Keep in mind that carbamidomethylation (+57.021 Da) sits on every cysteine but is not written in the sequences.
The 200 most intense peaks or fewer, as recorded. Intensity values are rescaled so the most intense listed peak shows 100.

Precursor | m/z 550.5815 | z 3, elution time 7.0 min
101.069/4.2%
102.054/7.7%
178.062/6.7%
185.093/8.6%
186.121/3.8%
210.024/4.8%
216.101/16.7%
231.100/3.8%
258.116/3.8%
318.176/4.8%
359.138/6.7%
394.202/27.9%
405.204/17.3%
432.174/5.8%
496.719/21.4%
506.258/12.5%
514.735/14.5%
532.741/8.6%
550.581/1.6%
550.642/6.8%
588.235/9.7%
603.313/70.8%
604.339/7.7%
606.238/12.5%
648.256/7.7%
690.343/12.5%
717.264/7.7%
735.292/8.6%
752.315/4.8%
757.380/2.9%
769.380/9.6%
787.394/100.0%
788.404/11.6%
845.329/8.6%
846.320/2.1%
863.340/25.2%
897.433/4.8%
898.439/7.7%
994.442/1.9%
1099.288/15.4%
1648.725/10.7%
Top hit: SQSSDTEQPSPTSGGGK [near certain]
Modifications: none
Mass error: +3.0 ppm
Matched intensity: 74%
Backbone bonds with an ion: 9 of 16
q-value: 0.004
Order taken from the database: S1-Q2, S3-T6, G14-K17
Annotated peaks: imm E at 102.054 | internal PS at 185.093 | b2 at 216.101 | internal TE at 231.100 | y4 at 318.176 | y9^2+ at 394.202 | y5 at 405.204 | y6 at 506.258 | precursor^3+ at 550.581 | b6-18 at 588.235 | y7 at 603.313 | b6 at 606.238 | y8 at 690.343 | b7-18 at 717.264 | b7 at 735.292 | y9-18 at 769.380 | y9 at 787.394 | y9 isotope at 788.404 | b8-18 at 845.329 | b8-17 at 846.320 | b8 at 863.340 | y10-18 at 897.433 | y10-17 at 898.439

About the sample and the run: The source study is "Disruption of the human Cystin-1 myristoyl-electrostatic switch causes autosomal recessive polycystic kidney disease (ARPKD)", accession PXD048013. This one is from Mus musculus. Recorded for this sample: material: tandem affinity purification eluate from stable cell line lysate. Proteolysis: trypsin. Acquisition was done on TripleTOF 5600.